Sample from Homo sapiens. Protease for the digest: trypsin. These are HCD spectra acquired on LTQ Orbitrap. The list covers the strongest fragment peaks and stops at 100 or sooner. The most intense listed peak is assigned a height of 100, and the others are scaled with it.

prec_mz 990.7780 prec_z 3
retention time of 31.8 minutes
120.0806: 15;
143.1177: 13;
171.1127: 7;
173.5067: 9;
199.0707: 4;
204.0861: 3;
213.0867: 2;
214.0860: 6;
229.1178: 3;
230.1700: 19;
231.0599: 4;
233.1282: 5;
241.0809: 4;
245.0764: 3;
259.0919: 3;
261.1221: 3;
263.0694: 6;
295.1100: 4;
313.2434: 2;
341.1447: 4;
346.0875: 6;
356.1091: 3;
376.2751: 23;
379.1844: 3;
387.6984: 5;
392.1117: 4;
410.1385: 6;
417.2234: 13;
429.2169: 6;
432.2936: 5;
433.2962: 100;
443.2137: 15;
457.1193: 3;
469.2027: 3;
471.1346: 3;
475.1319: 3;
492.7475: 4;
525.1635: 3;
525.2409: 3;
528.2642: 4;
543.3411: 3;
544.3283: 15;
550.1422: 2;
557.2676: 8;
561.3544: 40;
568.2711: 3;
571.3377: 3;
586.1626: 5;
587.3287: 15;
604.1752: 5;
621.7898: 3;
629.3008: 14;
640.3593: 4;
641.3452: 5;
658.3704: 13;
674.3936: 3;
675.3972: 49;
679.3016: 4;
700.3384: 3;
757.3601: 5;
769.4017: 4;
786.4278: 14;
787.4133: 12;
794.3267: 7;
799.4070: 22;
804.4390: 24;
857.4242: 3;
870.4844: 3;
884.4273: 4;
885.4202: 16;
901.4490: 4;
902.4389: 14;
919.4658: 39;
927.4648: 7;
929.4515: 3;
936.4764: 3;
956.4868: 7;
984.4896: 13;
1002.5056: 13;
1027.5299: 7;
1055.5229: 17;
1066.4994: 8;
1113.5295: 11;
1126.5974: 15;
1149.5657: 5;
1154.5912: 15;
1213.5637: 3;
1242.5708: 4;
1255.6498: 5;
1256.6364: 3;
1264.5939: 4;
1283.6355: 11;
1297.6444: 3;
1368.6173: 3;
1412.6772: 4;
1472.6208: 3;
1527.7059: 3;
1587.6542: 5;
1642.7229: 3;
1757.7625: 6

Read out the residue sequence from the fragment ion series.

The precursor's neutral mass is 2969.312 Da, given m/z 990.7780 and charge 3+.

y-ion series, C-terminus onward, starting at 19.018 (water plus a proton):
y1 376.2751: +357.2573 = K(+229.16)
y2 433.2962: +57.0211 = G
y3 561.3544: +128.0582 = Q
y4 675.3972: +114.0428 = N
y5 804.4390: +129.0418 = E
y6 919.4658: +115.0268 = D
y7 1066.4994: +147.0336 = M(+15.99)
y8 1213.5637: +147.0643 = F
From: last y ion; to: whole peptide (MH+); difference: 1756.76 = an unread stretch

b series, N-terminal residue first, counted from a proton (1.007):
b2 171.1127: +170.1054 = a gap that may be A + V, or G + L/I (this step gives no order)
b? 587.3287: +416.2160 = an unread stretch
b? 799.4070: +212.0783 = a gap that may be D + P (this step gives no order)
b? 927.4648: +128.0578 = Q
b? 1055.5229: +128.0581 = Q
b? 1154.5912: +99.0683 = V
b? 1283.6355: +129.0443 = E
b? 1412.6772: +129.0417 = E
b? 1527.7059: +115.0287 = D
b? 1642.7229: +115.0170 = D
b? 1757.7625: +115.0396 = D

These steps get as far as [170.1054 Da][416.2160 Da][212.0783 Da]QQVEEDDDFM(+15.99)DENQGK(+229.16), leaving the gaps open.

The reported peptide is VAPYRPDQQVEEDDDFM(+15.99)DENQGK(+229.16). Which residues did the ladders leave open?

VA accounts for the 170.1054 gap (calc. 170.106).
PYR accounts for the 416.2160 gap (calc. 416.217).
PD accounts for the 212.0783 gap (calc. 212.080).
Whole peptide: calculated 2969.319 Da, measured 2969.312.

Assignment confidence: 0.99
Peak annotations: imm F = 120.0806 | a2 = 143.1177 | b2 = 171.1127 | PD internal = 213.0867 | VE internal = 229.1178 | whole tag = 230.1700 | DD internal = 231.0599 | PY-CO internal = 233.1282 | EE-H2O internal = 241.0809 | ED internal = 245.0764 | EE internal = 259.0919 | PY internal = 261.1221 | M(+15.99)D internal = 263.0694 | FM(+15.99) internal = 295.1100 | PDQ internal = 341.1447 | DDD internal = 346.0875 | y1 = 376.2751 | M(+15.99)DE internal = 392.1117 | DFM(+15.99) internal = 410.1385 | PYR internal = 417.2234 | y2 = 433.2962 | PDQQ internal = 469.2027 | EDDD internal = 475.1319 | DDFM(+15.99) internal = 525.1635 | y7-NH3++ = 525.2409 | b9++ = 528.2642 | y3-H2O = 543.3411 | y3-NH3 = 544.3283 | y3 = 561.3544 | PDQQV internal = 568.2711 | b5 = 587.3287 | PYRPD internal = 629.3008 | y4-NH3 = 658.3704 | y4 = 675.3972 | PYRPDQ internal = 757.3601 | y5-H2O = 786.4278 | y5-NH3 = 787.4133 | b7 = 799.4070 | y5 = 804.4390 | y6-H2O = 901.4490 | y6-NH3 = 902.4389 | y6 = 919.4658 | b8 = 927.4648 | y7-CH4SO = 1002.5056 | a9 = 1027.5299 | b9 = 1055.5229 | y7 = 1066.4994 | a10 = 1126.5974 | y8-CH4SO = 1149.5657 | b10 = 1154.5912 | y8 = 1213.5637 | y9-CH4SO = 1264.5939 | b11 = 1283.6355 | b12 = 1412.6772 | b13 = 1527.7059 | b14 = 1642.7229 | b15 = 1757.7625